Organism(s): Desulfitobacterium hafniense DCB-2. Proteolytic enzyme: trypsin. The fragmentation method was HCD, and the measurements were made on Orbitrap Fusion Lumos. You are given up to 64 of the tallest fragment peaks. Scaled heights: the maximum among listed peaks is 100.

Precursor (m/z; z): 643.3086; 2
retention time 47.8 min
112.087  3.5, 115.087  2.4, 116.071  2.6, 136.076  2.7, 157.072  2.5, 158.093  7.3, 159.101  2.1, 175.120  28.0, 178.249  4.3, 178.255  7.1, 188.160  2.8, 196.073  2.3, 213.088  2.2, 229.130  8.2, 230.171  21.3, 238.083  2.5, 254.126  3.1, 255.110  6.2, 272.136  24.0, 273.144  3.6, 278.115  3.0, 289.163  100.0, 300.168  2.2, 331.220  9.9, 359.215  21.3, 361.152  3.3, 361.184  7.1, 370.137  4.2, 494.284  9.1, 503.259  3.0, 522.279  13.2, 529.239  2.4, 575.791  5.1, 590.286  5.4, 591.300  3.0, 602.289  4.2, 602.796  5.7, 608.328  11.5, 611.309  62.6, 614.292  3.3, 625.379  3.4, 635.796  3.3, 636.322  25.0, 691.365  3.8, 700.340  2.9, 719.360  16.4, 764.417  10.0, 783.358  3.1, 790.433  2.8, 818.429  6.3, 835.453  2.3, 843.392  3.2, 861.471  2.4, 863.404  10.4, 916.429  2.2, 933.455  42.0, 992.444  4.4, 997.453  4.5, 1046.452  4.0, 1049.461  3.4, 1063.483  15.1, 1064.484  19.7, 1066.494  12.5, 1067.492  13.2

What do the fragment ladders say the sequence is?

In neutral form, the 2+ precursor at m/z 643.3086 has a mass of 1284.603 Da.

y series (read from the C-terminus; start 19.018, water plus a proton):
y1 175.120: +156.102 = R
y2 289.163: +114.043 = N
y4 503.259: +214.096 = maybe D + V; order not shown
From the last y ion to the whole peptide (MH+): 782.35 = a stretch of undetermined residues

Start at 1.007 (a proton) and follow the b series from the N-terminus:
b1 359.215: +358.208 = E with the terminal +229.16
b2 522.279: +163.064 = Y
b3 636.322: +114.043 = N
b4 783.358: +147.036 = M(+15.99)
b6 997.453: +214.095 = maybe D + V; order not shown
Going from the last b ion to the whole peptide (MH+ minus water): 270.15 = maybe N + R; order not shown

Together the steps give [TMT6plex]-EYNM[Oxidation]<214.095>NR, with each open stretch written as its mass.

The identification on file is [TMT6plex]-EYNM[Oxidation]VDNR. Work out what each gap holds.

Gap 214.095 -> VD (214.095)
Its calculated mass is 1284.597 Da, and the precursor gives 1284.603.

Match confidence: secure
Fragment ions: 289.163 (y2), 611.309 (parent-CH4SO^2), 933.455 (b6-CH4SO), 175.120 (y1), 636.322 (b3), 272.136 (y2-NH3), 230.171 (whole tag), 359.215 (b1), 719.360 (b4-CH4SO), 522.279 (b2), 608.328 (a3), 863.404 (y7-CH4SO), 331.220 (a1), 494.284 (a2), 158.093 (y1-NH3), 818.429 (b5-CH4SO), 997.453 (b6), 112.087 (Imm-R-NH3), 783.358 (b4), 503.259 (y4), 278.115 (YN internal), 700.340 (y6-CH4SO), 136.076 (Imm-Y)